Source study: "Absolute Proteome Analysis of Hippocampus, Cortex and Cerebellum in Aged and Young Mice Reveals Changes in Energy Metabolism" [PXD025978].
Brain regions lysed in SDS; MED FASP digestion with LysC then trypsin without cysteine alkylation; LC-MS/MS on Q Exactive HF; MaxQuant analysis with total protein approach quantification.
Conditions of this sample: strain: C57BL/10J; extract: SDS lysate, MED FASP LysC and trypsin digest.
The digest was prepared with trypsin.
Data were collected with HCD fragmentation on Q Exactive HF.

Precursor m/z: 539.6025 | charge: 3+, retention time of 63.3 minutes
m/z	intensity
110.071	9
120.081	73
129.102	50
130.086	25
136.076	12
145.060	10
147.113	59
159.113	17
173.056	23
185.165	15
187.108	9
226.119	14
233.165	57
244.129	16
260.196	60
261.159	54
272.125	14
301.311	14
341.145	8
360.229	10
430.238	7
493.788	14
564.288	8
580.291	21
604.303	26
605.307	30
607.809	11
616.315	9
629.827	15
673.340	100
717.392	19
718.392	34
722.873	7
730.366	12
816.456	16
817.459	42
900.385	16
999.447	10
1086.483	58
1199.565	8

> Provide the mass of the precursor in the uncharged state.
M = (m/z − 1.00728) × 3 = 1615.786 Da.

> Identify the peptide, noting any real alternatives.
DGVSVSRWPEEDLK
Estimated probability: 99%

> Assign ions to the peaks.
129.102 (y1-H2O+), 130.086 (y1-NH3+), 145.060 (a2+), 147.113 (y1+), 173.056 (b2+), 244.129 (a3+), 260.196 (y2+), 272.125 (b3+), 341.145 (b4-H2O+), 430.238 (internal SVSR), 580.291 (y9++), 629.827 (y10++), 673.340 (y11++), 722.873 (y12++), 730.366 (y6+)